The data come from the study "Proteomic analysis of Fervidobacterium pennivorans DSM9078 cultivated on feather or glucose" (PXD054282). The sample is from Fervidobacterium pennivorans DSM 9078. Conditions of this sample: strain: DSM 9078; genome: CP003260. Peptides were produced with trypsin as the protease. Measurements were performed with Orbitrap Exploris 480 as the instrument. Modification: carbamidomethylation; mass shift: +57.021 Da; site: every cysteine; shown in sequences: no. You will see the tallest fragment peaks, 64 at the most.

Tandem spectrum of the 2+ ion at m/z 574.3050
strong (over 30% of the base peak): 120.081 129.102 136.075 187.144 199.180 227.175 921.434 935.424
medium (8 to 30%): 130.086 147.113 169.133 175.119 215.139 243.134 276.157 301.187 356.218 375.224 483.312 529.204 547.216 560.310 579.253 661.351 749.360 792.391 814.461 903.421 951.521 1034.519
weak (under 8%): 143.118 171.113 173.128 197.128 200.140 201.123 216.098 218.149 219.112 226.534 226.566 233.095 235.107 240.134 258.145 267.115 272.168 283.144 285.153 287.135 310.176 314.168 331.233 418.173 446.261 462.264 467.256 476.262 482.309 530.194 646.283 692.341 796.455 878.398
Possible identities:
* ILEMTNAVEK | secure, 99%
Modifications: none
Molecular formula: C49H86N12O17S
Calculated mass: 1146.5955 Da
Precursor mass error: -0.0 ppm
Explained intensity: 40%
Bond coverage: 8 of 9
Protein's organism: Fervidobacterium pennivorans
Observed mass: 1146.595 Da
Identified fragments: y1 (147.11), y2 (276.16), y3 (375.22), y4 (446.26), y6 (661.35), y7 (792.39), y8 (921.43), y9 (1034.52), b2 (227.18), b3 (356.22), y1-H2O (129.10), y1-NH3 (130.09), y2-H2O (258.15), y8-H2O (903.42), a2 (199.18), TNA internal (287.14), MTNA internal (418.17)
Likely co-fragmented peptide: TIGEGLSMGER, charge 2, m/z 575.28; its peaks: y1 (175.12), b2 (215.14), y5 (579.25), y6 (692.34), y7 (749.36), y8 (878.40), y9 (935.42)